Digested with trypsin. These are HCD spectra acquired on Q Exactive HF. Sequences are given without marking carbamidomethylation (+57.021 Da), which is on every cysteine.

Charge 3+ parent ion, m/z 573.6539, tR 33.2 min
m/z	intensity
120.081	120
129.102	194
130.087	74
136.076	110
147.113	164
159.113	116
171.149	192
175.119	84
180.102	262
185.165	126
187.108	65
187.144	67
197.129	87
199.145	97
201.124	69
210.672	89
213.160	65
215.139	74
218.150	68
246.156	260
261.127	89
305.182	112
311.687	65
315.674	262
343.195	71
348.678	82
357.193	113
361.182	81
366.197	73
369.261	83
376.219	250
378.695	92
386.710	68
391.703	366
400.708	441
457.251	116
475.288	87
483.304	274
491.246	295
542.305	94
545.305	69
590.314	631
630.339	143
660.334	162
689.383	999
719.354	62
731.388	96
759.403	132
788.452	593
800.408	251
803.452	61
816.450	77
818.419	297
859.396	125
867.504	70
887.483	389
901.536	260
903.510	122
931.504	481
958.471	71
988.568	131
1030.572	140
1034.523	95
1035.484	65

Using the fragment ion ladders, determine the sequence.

The precursor at m/z 573.6539, charge 3+, has a neutral mass of 1717.940 Da.

The y series is read from the C-terminus and starts from water plus a proton (19.018):
y1 147.113: +128.095 = K
y2 218.150: +71.037 = A
y3 305.182: +87.032 = S
y4 376.219: +71.037 = A
y5 491.246: +115.027 = D
y6 590.314: +99.068 = V
y7 689.383: +99.069 = V
y8 788.452: +99.069 = V
y9 901.536: +113.084 = L/I
y10 988.568: +87.032 = S
Between the last y ion and the whole peptide (MH+): 730.38 = unidentified residues

Reading the b ions from the N-terminus, with a proton (1.007) as the start:
b(n) 369.261: +368.254 = unidentified residues
b(n) 483.304: +114.043 = N
b(n) 630.339: +147.035 = M(+15.99)
b(n) 731.388: +101.049 = T
b(n) 818.419: +87.031 = S
b(n) 931.504: +113.085 = L/I
b(n) 1030.572: +99.068 = V

Sequence with mass gaps: <368.254>NM[Oxidation]TSLVVVDASAK. L stands for leucine or isoleucine, which have the same mass.

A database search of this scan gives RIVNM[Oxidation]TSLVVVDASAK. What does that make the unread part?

Gap 368.254 -> RIV (368.254)
Total: 1717.940 Da calculated, 1717.940 Da from the precursor.

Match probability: 0.99
Labelled peaks:
ion	m/z
y1+	147.113
y2+	218.150
y3+	305.182
y4+	376.219
y5+	491.246
y6+	590.314
y7+	689.383
y8+	788.452
y9+	901.536
y10+	988.568
b3+	369.261
b4+	483.304
b5+	630.339
b5++	315.674
b6+	731.388
b6++	366.197
b7+	818.419
b8+	931.504
b9+	1030.572
y1-H2O+	129.102
y1-NH3+	130.087
y2-NH3+	201.124
y4-NH3++	180.102
b6-H2O++	357.193
b7-H2O+	800.408
b7-H2O++	400.708
b8-CH4SO+	867.504
b8-H2O++	457.251
a8+	903.510
internal-VV-CO	171.149
internal-IV-CO	185.165
internal-VV	199.145
internal-IV	213.160